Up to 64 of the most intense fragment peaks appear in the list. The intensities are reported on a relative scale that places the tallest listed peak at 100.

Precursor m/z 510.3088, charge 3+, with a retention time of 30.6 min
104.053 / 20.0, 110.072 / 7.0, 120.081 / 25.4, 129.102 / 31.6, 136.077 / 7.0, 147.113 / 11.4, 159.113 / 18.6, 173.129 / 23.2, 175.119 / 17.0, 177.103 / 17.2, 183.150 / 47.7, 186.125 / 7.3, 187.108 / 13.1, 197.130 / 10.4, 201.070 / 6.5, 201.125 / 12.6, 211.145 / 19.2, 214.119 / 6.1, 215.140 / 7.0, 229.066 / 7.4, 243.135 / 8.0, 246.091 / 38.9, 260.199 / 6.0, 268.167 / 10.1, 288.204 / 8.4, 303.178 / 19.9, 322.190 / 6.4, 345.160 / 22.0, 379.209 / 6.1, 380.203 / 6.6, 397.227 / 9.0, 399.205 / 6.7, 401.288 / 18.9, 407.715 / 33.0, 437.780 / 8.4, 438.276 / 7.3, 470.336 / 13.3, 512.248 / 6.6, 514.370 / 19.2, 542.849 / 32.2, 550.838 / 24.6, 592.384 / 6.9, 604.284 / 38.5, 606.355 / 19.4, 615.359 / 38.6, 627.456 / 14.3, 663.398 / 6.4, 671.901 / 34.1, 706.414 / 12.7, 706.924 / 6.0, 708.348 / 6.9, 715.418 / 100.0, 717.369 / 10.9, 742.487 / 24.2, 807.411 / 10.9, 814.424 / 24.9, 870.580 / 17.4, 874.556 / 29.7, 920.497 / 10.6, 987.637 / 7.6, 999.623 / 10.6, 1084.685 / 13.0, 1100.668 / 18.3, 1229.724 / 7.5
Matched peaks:
  175.119 y1 +R
  288.204 y2 +I
  401.288 y3 +I
  514.370 y4 +L
  627.456 y5 +L
  742.487 y6 +D
  870.580 y7 +K
  999.623 y8 +E
  1100.668 y9 +T
  550.838 y9^2
  1229.724 y10 +E
  615.359 y10^2
  671.901 y11^2 +L
  715.418 y12^2 +S
  187.108 b2 +VS
  606.355 y10-18^2
  706.414 y12-18^2
  159.113 a2
Proposed peptide: VSLETEKDLLIIR
Conf.: 90%
Next best: nothing close
PTMs: none; Theoretical neutral mass: 1527.8872 Da; Precursor error: +11.3 ppm; Source protein: Orotate phosphoribosyltransferase (pyrE, Q6LX60); Residues whose order the peaks leave open: none

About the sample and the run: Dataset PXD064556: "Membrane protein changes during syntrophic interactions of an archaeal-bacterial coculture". Species listed for the study: Nitratidesulfovibrio vulgaris str. Hildenborough and Methanococcus maripaludis S2. Experimental condition: treatment: monoculture; material: whole cells; medium: CCMA medium, anaerobic, 37 °C; time: stationary phase. enzyme=trypsin. Instrument and fragmentation method: Orbitrap Exploris 480, HCD.